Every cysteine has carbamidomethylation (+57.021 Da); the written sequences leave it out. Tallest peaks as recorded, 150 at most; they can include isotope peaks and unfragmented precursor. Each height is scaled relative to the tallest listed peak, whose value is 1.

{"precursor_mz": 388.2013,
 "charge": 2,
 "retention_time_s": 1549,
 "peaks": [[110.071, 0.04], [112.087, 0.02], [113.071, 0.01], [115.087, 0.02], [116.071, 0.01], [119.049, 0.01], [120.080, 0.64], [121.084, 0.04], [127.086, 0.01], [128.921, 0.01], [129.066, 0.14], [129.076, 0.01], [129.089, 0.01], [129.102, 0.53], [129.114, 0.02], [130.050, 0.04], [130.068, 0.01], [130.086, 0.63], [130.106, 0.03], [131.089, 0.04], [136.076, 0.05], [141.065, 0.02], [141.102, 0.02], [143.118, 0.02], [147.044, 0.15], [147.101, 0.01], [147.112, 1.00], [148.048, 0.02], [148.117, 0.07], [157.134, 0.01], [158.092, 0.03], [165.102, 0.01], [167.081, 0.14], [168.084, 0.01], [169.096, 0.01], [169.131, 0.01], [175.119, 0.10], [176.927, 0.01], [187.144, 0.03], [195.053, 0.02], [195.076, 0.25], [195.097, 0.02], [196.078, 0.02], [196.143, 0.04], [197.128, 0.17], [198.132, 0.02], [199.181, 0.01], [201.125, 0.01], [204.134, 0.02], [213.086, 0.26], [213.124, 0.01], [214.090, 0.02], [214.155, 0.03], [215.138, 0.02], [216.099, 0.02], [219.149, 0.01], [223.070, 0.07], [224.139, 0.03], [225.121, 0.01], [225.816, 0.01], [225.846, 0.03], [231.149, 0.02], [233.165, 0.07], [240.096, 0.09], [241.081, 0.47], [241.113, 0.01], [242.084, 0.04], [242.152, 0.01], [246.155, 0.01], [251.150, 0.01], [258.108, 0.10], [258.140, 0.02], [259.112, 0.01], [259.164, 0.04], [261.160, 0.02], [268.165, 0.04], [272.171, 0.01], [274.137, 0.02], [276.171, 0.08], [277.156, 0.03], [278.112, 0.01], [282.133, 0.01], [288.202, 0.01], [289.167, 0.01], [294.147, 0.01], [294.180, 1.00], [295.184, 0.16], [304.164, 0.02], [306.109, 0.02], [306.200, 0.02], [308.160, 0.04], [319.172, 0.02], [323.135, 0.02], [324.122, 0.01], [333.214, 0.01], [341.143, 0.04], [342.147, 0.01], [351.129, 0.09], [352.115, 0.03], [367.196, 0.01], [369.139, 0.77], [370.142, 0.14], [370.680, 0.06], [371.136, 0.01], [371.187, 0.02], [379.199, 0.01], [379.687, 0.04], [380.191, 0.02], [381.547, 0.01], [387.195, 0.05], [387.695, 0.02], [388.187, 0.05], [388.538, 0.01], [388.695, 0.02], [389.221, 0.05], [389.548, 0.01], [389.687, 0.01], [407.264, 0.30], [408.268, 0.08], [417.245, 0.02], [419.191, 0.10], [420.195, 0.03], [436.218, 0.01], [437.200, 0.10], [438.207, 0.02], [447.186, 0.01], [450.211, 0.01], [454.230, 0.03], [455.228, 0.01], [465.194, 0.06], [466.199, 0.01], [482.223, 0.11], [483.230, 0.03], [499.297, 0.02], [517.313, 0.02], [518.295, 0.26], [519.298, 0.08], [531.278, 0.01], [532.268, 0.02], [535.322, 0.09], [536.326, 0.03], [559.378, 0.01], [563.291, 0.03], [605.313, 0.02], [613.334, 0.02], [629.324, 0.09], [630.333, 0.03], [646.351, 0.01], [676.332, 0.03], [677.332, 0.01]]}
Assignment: EE[Dehydrated]GAIFK - tentative, 55% / E[Dehydrated]EGAIFK - doubtful, 35%
From protein: Putative testis-specific Y-encoded-like protein 3 (TSPY26P, Q9H489)
Residues: 103-109
Organism: Homo sapiens
Measured neutral mass: 774.388 Da
Assigned peaks, assuming the first: 147.11 = y1, 294.18 = y2, 407.26 = y3, 535.32 = y5, 268.17 = y5++, 646.35 = y6, 241.08 = b2, 369.14 = b4, 482.22 = b5, 129.10 = y1-H2O, 130.09 = y1-NH3, 276.17 = y2-H2O, 277.16 = y2-NH3, 518.30 = y5-NH3, 629.32 = y6-NH3, 223.07 = b2-H2O, 351.13 = b4-H2O, 213.09 = a2, 341.14 = a4, 454.23 = a5, 379.20 = p-H2O++, 379.69 = p-NH3++, 129.07 = internal-GA, 233.17 = internal-IF-CO, 240.10 = internal-E[Dehydrated]GA, 242.15 = internal-GAI, 261.16 = internal-IF, 120.08 = imm. F, 121.08 = imm. F 13C, 131.09 = y1-NH3 13C, 148.12 = y1 13C, 214.09 = a2 13C, 242.08 = b2 13C, 295.18 = y2 13C, 342.15 = a4 13C, 370.14 = b4 13C, 380.19 = p-NH3++ 13C, 408.27 = y3 13C, 483.23 = b5 13C, 519.30 = y5-NH3 13C, 536.33 = y5 13C, 630.33 = y6-NH3 13C

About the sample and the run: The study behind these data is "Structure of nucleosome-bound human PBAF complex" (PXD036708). The biological source of the sample is Homo sapiens. Experimental condition: strain: Expi293F; material: purified recombinant PBAF complex bound to acetylated nucleosome; treatment: DSS cross-linking with ADP-BeF3. Digested with trypsin. Spectra from Q Exactive, fragmentation method HCD.